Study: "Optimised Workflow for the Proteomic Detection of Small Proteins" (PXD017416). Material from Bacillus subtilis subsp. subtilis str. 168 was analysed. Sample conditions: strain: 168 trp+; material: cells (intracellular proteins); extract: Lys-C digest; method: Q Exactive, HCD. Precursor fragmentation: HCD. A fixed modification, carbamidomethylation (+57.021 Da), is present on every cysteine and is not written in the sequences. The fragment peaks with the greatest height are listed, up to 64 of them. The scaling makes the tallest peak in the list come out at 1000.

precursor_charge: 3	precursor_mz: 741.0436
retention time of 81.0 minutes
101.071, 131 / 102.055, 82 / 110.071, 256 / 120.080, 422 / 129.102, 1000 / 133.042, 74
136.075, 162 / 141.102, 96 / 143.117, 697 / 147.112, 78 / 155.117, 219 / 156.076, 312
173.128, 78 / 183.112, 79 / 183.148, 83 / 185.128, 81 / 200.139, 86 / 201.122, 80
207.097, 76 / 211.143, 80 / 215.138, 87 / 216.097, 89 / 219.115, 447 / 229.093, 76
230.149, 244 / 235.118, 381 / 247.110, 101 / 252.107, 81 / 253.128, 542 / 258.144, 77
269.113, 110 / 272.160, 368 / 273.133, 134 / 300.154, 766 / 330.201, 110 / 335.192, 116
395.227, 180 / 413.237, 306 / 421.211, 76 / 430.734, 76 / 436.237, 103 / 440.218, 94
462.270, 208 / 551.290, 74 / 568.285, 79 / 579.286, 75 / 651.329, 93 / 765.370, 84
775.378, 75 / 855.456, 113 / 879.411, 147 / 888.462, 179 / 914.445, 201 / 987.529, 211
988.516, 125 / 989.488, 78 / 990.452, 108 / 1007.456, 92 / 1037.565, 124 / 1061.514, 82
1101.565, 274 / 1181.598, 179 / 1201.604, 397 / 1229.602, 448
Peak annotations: 207.097 -> y2 +TS, 335.192 -> y3 +K, 436.237 -> y4 +T, 651.329 -> y6 +SQ, 765.370 -> y7 +N, 879.411 -> y8 +N, 440.218 -> y8^2, 1007.456 -> y9 +Q, 1037.565 -> y19^2, 247.110 -> b2 +M[+15.9949]V, 775.378 -> b7, 888.462 -> b8 +L, 987.529 -> b9 +V, 1101.565 -> b10 +N, 551.290 -> b10^2, 990.452 -> y9-NH3, 183.112 -> b2-CH4SO, 219.115 -> a2, 101.071 -> immonium Q
Top hit: M[+15.9949]VDGIRSLVNLQNNSQTKTS (high)
Mods: oxidation on M1
Share of listed intensity explained: 21%
Backbone bonds with an ion: 13 of 19
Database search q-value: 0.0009
Protein match: Uncharacterized protein YdjO (ydjO, O34759)
Position in protein: 50-69
Taxon: Bacillus subtilis
Observed mass: 2220.109 Da
Order taken from the database: D3-S7, S15-Q16, T19-S20